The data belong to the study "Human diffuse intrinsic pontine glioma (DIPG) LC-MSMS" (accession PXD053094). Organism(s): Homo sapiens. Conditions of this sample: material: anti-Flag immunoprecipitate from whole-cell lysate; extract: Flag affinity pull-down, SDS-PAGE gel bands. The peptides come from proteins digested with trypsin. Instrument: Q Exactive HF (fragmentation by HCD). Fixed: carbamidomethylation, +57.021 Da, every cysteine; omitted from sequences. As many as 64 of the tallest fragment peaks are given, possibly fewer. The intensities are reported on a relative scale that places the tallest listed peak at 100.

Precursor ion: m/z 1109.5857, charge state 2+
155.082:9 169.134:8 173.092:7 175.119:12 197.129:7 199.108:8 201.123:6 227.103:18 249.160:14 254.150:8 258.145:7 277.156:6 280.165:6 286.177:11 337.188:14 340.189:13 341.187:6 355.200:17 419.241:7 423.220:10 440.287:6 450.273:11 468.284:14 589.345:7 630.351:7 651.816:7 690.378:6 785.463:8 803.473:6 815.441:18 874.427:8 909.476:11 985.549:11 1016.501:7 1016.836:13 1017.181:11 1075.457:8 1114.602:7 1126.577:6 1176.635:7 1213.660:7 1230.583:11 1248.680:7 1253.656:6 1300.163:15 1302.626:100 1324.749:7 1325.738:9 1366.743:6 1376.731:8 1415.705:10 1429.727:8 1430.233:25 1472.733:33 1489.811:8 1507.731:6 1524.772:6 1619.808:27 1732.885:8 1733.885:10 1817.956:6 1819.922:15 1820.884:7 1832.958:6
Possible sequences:
1. TALLSLFGIPLW(diox)YHSQSPR, probability 90%
Modifications: dioxidation on W12; Chemical formula: C104H156N26O28; Monoisotopic mass: 2217.1582 Da; Explained intensity: 42%; Neutral mass: 2217.157 Da; Order taken from the database: T1-A2, P10-W12, Y13-P18
Labelled peaks: y1+ +R at 175.119, y7+ at 874.427, y10+ +PLW(diox) at 1302.626, y10++ at 651.816, y11+ +I at 1415.705, y12+ +G at 1472.733, y13+ +F at 1619.808, y14+ +L at 1732.885, y15+ +S at 1819.922, b2+ +TA at 173.092, b3+ +L at 286.177, b8+ at 803.473, y8-NH3+ at 1075.457, b2-H2O+ at 155.082, b5-H2O+ at 468.284, b8-H2O+ at 785.463, b13-H2O+ at 1489.811, LS internal at 201.123, y14+ 13C at 1733.885